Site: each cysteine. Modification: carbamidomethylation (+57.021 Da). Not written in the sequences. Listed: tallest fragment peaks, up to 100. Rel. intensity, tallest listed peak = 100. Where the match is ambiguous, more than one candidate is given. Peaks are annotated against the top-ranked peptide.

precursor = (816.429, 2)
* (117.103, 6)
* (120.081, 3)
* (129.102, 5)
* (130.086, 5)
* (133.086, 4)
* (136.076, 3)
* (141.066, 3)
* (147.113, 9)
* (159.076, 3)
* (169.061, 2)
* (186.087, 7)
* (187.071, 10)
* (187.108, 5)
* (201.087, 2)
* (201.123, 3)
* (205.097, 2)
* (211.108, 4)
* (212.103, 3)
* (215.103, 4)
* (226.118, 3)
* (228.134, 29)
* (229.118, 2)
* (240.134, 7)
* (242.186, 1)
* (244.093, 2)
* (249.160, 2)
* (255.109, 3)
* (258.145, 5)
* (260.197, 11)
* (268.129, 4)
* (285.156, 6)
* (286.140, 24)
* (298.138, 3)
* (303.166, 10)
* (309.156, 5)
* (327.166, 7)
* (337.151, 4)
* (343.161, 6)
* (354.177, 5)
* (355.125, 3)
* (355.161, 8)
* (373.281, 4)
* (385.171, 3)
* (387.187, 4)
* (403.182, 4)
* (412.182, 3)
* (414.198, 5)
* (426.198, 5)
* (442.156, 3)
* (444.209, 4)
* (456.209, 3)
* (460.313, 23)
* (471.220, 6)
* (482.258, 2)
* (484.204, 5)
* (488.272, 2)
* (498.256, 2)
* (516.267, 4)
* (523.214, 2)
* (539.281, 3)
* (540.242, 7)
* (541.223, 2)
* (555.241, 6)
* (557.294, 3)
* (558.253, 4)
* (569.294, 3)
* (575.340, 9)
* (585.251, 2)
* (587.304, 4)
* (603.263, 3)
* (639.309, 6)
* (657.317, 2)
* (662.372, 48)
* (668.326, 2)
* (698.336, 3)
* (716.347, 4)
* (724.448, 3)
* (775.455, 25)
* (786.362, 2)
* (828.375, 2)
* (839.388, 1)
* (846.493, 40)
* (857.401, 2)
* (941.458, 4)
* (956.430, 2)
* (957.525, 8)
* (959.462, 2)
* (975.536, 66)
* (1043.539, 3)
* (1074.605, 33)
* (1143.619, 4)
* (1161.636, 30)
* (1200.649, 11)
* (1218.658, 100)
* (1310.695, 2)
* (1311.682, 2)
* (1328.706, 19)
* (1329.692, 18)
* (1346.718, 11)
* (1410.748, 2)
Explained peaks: y1 = 147.113 | y2 = 260.197 | y3 = 373.281 | y4 = 460.313 | y5 = 575.340 | y6 = 662.372 | y7 = 775.455 | y8 = 846.493 | y9 = 975.536 | y9 2+ = 488.272 | y10 = 1074.605 | y11 = 1161.636 | y12 = 1218.658 | y13 = 1346.718 | b2 = 187.071 | b3 = 286.140 | b4 = 414.198 | b5 = 471.220 | b6 = 558.253 | b7 = 657.317 | b8 = 786.362 | b9 = 857.401 | y1-H2O = 129.102 | y1-NH3 = 130.086 | y2-H2O = 242.186 | y9-H2O = 957.525 | y11-H2O = 1143.619 | y12-H2O = 1200.649 | y13-H2O = 1328.706 | y13-NH3 = 1329.692 | b2-H2O = 169.061 | b3-H2O = 268.129 | b6-H2O = 540.242 | b6-NH3 = 541.223 | b7-H2O = 639.309 | b9-H2O = 839.388 | a2 = 159.076 | a3 = 258.145 | int. QG = 186.087 | int. SV = 187.108 | int. EA = 201.087 | int. IS = 201.123 | int. VE-H2O = 211.108 | int. DV = 215.103 | int. VQ = 228.134 | int. VE = 229.118 | int. VQG = 285.156 | int. DVQ = 343.161 | int. SVEA = 387.187 | int. ISDS = 403.182
Likeliest peptide: ADVQGSVEAISDSLLK
Estimated probability: 99%
Mods: none
Elemental formula: C69H118N18O27
Bonds covered: 14 of 15
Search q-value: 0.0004
Precursor neutral mass: 1630.843 Da
Residues the ladder does not order: A1-D2

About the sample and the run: Digestion of the proteins employed trypsin. The experiment used Q Exactive as its mass spectrometer. The peak lists were processed by MaxQuant, which moves fragments of known charge to their 1+ m/z.